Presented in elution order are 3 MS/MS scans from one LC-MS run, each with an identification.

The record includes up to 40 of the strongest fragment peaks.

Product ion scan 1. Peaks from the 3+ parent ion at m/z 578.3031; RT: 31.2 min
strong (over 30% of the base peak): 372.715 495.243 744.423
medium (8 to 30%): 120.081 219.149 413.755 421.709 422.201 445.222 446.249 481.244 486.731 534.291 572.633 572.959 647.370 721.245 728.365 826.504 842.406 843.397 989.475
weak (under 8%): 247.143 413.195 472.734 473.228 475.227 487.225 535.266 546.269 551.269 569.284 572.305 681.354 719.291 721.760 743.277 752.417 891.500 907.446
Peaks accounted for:
534.291	y5
647.370	y6
744.423	y7
372.715	y7²⁺
446.249	y8²⁺
681.354	y13²⁺
728.365	b7
842.406	b8
421.709	b8²⁺
989.475	b9
495.243	b9²⁺
413.195	b8-NH3²⁺
486.731	b9-NH3²⁺
572.305	parent-H2O³⁺
120.081	imm. F
Possible sequences:
1. SQRPSTANFPLSNSVK [0.90]

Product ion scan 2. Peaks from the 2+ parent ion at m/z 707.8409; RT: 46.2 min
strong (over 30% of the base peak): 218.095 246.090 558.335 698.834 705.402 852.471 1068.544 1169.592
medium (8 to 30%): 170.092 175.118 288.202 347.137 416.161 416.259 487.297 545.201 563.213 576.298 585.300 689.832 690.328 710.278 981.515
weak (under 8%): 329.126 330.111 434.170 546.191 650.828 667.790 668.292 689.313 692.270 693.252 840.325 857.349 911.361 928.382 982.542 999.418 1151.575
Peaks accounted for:
175.118	y1
288.202	y2
416.259	y3
487.297	y4
558.335	y5
705.402	y6
852.471	y7
981.515	y8
1068.544	y9
1169.592	y10
585.300	y10²⁺
246.090	b2
347.137	b3
434.170	b4
563.213	b5
710.278	b6
857.349	b7
928.382	b8
999.418	b9
1151.575	y10-H2O
576.298	y10-H2O²⁺
329.126	b3-H2O
330.111	b3-NH3
416.161	b4-H2O
545.201	b5-H2O
692.270	b6-H2O
693.252	b6-NH3
840.325	b7-NH3
911.361	b8-NH3
218.095	a2
698.834	parent-H2O²⁺
Possible sequences:
1. NMTSEFFAAQLR [0.99]

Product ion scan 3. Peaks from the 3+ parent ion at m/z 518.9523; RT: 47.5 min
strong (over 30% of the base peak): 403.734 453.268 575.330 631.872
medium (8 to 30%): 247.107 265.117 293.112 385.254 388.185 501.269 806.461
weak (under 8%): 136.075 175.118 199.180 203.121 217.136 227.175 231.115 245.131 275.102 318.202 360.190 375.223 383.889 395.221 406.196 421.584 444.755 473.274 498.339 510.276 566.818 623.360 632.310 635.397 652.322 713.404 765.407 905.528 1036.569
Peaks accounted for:
175.118	y1
385.254	y3
498.339	y4
635.397	y5
318.202	y5²⁺
375.223	y6²⁺
806.461	y7
403.734	y7²⁺
905.528	y8
453.268	y8²⁺
1036.569	y9
575.330	y10²⁺
383.889	y10³⁺
631.872	y11²⁺
421.584	y11³⁺
713.404	y12²⁺
293.112	b2
406.196	b3
395.221	y7-NH3²⁺
444.755	y8-NH3²⁺
510.276	y9-NH3²⁺
566.818	y10-NH3²⁺
623.360	y11-NH3²⁺
275.102	b2-H2O
388.185	b3-H2O
501.269	b4-H2O
632.310	b5-H2O
265.117	a2
199.180	LL-CO internal
203.121	MV-CO internal
217.136	LM-CO internal
227.175	LL internal
231.115	MV internal
245.131	LM internal
136.075	imm. Y
Possible sequences:
1. EYLLMVGNHLPLR [0.99]

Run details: Recorded for this sample: run type: standard. Fragmented using HCD. The peptides are synthetic standards.